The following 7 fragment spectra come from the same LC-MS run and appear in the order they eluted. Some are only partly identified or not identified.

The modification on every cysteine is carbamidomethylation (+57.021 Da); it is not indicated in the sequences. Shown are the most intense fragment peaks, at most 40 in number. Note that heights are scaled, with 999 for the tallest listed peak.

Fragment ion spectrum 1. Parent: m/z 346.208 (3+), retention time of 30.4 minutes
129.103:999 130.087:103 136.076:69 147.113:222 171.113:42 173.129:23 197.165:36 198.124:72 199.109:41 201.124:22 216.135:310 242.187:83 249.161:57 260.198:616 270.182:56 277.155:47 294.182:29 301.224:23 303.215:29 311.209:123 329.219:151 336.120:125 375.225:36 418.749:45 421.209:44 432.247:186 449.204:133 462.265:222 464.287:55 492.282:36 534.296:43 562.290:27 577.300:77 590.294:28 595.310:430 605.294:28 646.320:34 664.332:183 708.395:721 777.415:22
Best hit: ISKLYGDLK 99%
Species: Homo sapiens
Peak annotations:
129.103 999 y1-18
130.087 103 y1-17
136.076 69 imm(Y)
147.113 222 y1
171.113 42 none
173.129 23 a2
197.165 36 none
198.124 72 internal SK-18
199.109 41 none
201.124 22 b2
216.135 310 internal SK
242.187 83 y2-18
249.161 57 internal LY-28
260.198 616 y2
270.182 56 none
277.155 47 internal LY
294.182 29 b5-18^2
301.224 23 a3
303.215 29 none
311.209 123 b3-18
329.219 151 b3
336.120 125 internal YGD
375.225 36 y3
418.749 45 y7^2
421.209 44 none
432.247 186 y4
449.204 133 internal LYGD
462.265 222 y8^2
464.287 55 none
492.282 36 internal SKLY
534.296 43 none
562.290 27 none
577.300 77 y5-18
590.294 28 none
595.310 430 y5
605.294 28 none
646.320 34 none
664.332 183 none
708.395 721 y6
777.415 22 b7

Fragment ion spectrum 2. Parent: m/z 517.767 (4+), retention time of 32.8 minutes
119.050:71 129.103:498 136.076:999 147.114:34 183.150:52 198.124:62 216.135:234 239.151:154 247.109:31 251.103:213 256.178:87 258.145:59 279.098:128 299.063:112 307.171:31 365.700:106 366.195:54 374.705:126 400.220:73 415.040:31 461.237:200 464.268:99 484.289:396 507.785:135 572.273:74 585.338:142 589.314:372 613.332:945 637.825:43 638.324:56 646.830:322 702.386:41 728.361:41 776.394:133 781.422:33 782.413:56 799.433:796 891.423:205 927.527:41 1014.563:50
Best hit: VRIDEYDYSKPIQGQQ[Deamidated]K 55% / VRIDEYDYSKPIQGQ[Deamidated]QK 45%
The fragments leave the site open.
Species: Homo sapiens
Peak annotations, taking the likeliest candidate:
119.050 71 none
129.103 498 y1-18
136.076 999 imm(Y)
147.114 34 y1
183.150 52 none
198.124 62 internal SK-18
216.135 234 internal SK
239.151 154 b2-17
247.109 31 none
251.103 213 internal YS
256.178 87 b2
258.145 59 y2-18
279.098 128 internal YD
299.063 112 none
307.171 31 b5^2
365.700 106 none
366.195 54 none
374.705 126 none
400.220 73 y7^2
415.040 31 none
461.237 200 y4
464.268 99 y8^2
484.289 396 b4
507.785 135 y9^2
572.273 74 y5-17
585.338 142 a5
589.314 372 y10^2
613.332 945 b5
637.825 43 y11-18^2
638.324 56 y11-18^2 13C
646.830 322 y11^2
702.386 41 y6
728.361 41 y12^2
776.394 133 b6
781.422 33 none
782.413 56 y7-17
799.433 796 y7
891.423 205 b7
927.527 41 y8
1014.563 50 y9

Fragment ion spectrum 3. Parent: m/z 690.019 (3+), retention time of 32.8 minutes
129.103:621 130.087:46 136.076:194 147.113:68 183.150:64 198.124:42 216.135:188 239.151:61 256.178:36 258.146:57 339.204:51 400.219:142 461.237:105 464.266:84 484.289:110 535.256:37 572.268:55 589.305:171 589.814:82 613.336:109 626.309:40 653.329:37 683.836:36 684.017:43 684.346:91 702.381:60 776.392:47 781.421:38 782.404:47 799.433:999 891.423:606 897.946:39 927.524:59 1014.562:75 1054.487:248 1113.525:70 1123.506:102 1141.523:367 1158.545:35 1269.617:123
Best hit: VRIDEYDYSKPIQGQQ[Deamidated]K 55% / VRIDEYDYSKPIQGQ[Deamidated]QK 45%
The fragments leave the site open.
Species: Homo sapiens
Peak annotations, taking the likeliest candidate:
129.103 621 y1-18
130.087 46 y1-17
136.076 194 imm(Y)
147.113 68 y1
183.150 64 none
198.124 42 internal SK-18
216.135 188 internal SK
239.151 61 b2-17
256.178 36 b2
258.146 57 y2-18
339.204 51 internal PIQ
400.219 142 y7^2
461.237 105 y4
464.266 84 y8^2
484.289 110 b4
535.256 37 none
572.268 55 y5-17
589.305 171 none
589.814 82 none
613.336 109 b5
626.309 40 b10-18^2
653.329 37 internal PIQGQQ[Deamidated]
683.836 36 b11^2
684.017 43 prec-18^3
684.346 91 prec-17^3
702.381 60 y6
776.392 47 b6
781.421 38 none
782.404 47 y7-17
799.433 999 y7
891.423 606 b7
897.946 39 none
927.524 59 y8
1014.562 75 y9
1054.487 248 b8
1113.525 70 a9
1123.506 102 b9-18
1141.523 367 b9
1158.545 35 none
1269.617 123 b10

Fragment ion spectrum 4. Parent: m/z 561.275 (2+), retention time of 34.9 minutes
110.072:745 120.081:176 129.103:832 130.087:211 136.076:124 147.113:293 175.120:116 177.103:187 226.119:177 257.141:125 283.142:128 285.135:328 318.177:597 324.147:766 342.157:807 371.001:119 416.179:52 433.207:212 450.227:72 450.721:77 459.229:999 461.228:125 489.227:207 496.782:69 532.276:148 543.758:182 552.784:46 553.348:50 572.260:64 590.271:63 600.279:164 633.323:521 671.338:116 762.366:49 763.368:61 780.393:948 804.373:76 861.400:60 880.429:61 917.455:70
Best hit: GFHFTVDGNK 99%
Species: Homo sapiens
Peak annotations:
110.072 745 imm(H)
120.081 176 imm(F)
129.103 832 y1-18
130.087 211 y1-17
136.076 124 none
147.113 293 y1
175.120 116 none
177.103 187 a2
226.119 177 none
257.141 125 internal FH-28
283.142 128 none
285.135 328 internal FH
318.177 597 y3
324.147 766 b3-18
342.157 807 b3
371.001 119 none
416.179 52 y4-17
433.207 212 y4
450.227 72 y8-18^2
450.721 77 y8-17^2
459.229 999 y8^2
461.228 125 a4
489.227 207 b4
496.782 69 none
532.276 148 y5
543.758 182 none
552.784 46 none
553.348 50 none
572.260 64 b5-18
590.271 63 b5
600.279 164 none
633.323 521 y6
671.338 116 b6-18
762.366 49 none
763.368 61 y7-17
780.393 948 y7
804.373 76 b7
861.400 60 b8
880.429 61 none
917.455 70 y8

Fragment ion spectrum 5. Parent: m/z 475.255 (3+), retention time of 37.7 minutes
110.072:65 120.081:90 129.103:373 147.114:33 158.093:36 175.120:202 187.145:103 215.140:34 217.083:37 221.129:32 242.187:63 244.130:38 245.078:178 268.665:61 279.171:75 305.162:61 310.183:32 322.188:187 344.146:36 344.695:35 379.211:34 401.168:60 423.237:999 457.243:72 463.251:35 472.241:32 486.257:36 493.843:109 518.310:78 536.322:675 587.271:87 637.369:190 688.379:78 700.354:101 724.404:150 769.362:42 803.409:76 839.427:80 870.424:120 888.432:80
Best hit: IKN[Deamidated]EVDSTLTFR 95%
Species: Homo sapiens
Peak annotations:
110.072 65 none
120.081 90 imm(F)
129.103 373 none
147.114 33 none
158.093 36 y1-17
175.120 202 y1
187.145 103 internal TL-28
215.140 34 internal TL
217.083 37 internal N[Deamidated]E-28
221.129 32 none
242.187 63 b2
244.130 38 internal KN[Deamidated]
245.078 178 internal N[Deamidated]E
268.665 61 y4^2
279.171 75 none
305.162 61 y2-17
310.183 32 y5-18^2
322.188 187 y2
344.146 36 internal N[Deamidated]EV
344.695 35 none
379.211 34 none
401.168 60 none
423.237 999 y3
457.243 72 none
463.251 35 none
472.241 32 internal KN[Deamidated]EV
486.257 36 b4
493.843 109 none
518.310 78 y4-18
536.322 675 y4
587.271 87 none
637.369 190 y5
688.379 78 none
700.354 101 b6
724.404 150 y6
769.362 42 none
803.409 76 none
839.427 80 y7
870.424 120 b8-18
888.432 80 b8

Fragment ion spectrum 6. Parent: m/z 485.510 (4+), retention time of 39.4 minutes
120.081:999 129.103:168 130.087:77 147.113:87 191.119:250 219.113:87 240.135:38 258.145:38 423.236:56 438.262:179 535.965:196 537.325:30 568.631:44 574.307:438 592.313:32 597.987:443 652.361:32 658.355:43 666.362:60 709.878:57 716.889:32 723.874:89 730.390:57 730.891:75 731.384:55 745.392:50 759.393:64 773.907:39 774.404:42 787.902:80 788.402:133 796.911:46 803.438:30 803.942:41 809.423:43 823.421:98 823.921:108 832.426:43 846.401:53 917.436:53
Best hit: FADGSIRTSELRLSMQK 90%
Species: Homo sapiens
Peak annotations:
120.081 999 imm(F)
129.103 168 y1-18
130.087 77 y1-17
147.113 87 y1
191.119 250 a2
219.113 87 b2
240.135 38 none
258.145 38 y2-17
423.236 56 none
438.262 179 y7^2
535.965 196 y14^3
537.325 30 none
568.631 44 none
574.307 438 y15^3
592.313 32 none
597.987 443 y16^3
652.361 32 none
658.355 43 none
666.362 60 y11-17^2
709.878 57 none
716.889 32 none
723.874 89 none
730.390 57 none
730.891 75 none
731.384 55 none
745.392 50 none
759.393 64 none
773.907 39 none
774.404 42 none
787.902 80 none
788.402 133 none
796.911 46 none
803.438 30 y14^2
803.942 41 y14^2 13C
809.423 43 none
823.421 98 none
823.921 108 b15-18^2
832.426 43 none
846.401 53 none
917.436 53 none

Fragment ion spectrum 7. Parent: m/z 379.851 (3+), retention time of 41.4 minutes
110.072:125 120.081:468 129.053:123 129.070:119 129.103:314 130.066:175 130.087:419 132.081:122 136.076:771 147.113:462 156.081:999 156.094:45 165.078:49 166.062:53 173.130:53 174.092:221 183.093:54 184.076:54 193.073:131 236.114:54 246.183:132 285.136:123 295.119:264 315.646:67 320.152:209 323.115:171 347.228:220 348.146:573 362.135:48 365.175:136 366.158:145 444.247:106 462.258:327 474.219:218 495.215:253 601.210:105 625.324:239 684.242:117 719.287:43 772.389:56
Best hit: [Acetyl]-WHFYDTVK 99%
Species: Homo sapiens
Peak annotations:
110.072 125 imm(H)
120.081 468 imm(F)
129.053 123 none
129.070 119 none
129.103 314 y1-18
130.066 175 none
130.087 419 y1-17
132.081 122 none
136.076 771 imm(Y)
147.113 462 y1
156.081 999 none
156.094 45 none
165.078 49 none
166.062 53 none
173.130 53 none
174.092 221 none
183.093 54 none
184.076 54 none
193.073 131 none
236.114 54 none
246.183 132 y2
285.136 123 internal HF
295.119 264 none
315.646 67 none
320.152 209 none
323.115 171 none
347.228 220 y3
348.146 573 b2-18
362.135 48 none
365.175 136 none
366.158 145 b2
444.247 106 y4-18
462.258 327 y4
474.219 218 none
495.215 253 b3-18
601.210 105 none
625.324 239 y5
684.242 117 none
719.287 43 none
772.389 56 y6

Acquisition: The origin of the sample is Homo sapiens. Digestion: trypsin. Fragmentation method: HCD.